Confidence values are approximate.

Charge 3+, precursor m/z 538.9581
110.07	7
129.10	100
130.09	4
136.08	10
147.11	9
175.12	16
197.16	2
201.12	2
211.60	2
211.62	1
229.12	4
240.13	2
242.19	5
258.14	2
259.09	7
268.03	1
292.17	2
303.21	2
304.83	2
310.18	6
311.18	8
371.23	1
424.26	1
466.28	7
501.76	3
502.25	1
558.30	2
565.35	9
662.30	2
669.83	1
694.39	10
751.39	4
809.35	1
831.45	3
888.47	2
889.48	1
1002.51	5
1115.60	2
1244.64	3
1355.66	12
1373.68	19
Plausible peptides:
1. IKEELNGHEVYKR | very high, 99%
Elemental formula: C71H115N21O22; Calculated monoisotopic mass: 1613.8526 Da; Explained intensity: 50%; Bond coverage: 12 of 12; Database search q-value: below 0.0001; Species: Bacillus subtilis; Precursor neutral mass: 1613.852 Da
Peak assignments:
110.07	7 <H immonium>
129.10	100 <none>
130.09	4 <none>
136.08	10 <Y immonium>
147.11	9 <none>
175.12	16 <y1>
197.16	2 <none>
201.12	2 <int(EV-CO)>
211.60	2 <none>
211.62	1 <none>
229.12	4 <int(EV)>
240.13	2 <int(KE-H2O)>
242.19	5 <b2>
258.14	2 <int(KE)>
259.09	7 <int(EE)>
268.03	1 <none>
292.17	2 <int(YK)>
303.21	2 <y2>
304.83	2 <none>
310.18	6 <none>
311.18	8 <none>
371.23	1 <b3>
424.26	1 <none>
466.28	7 <y3>
501.76	3 <y8^2>
502.25	1 <none>
558.30	2 <y9^2>
565.35	9 <y4>
662.30	2 <none>
669.83	1 <none>
694.39	10 <y5>
751.39	4 <y12^2>
809.35	1 <none>
831.45	3 <y6>
888.47	2 <y7>
889.48	1 <none>
1002.51	5 <y8>
1115.60	2 <y9>
1244.64	3 <y10>
1355.66	12 <y11-H2O>
1373.68	19 <y11>

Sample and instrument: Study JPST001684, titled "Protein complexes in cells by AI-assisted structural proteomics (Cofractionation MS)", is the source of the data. The sample comes from Bacillus subtilis subsp. subtilis str. 168. Sample details: strain: 168. Protease used: trypsin. The experiment used Q Exactive as its mass spectrometer.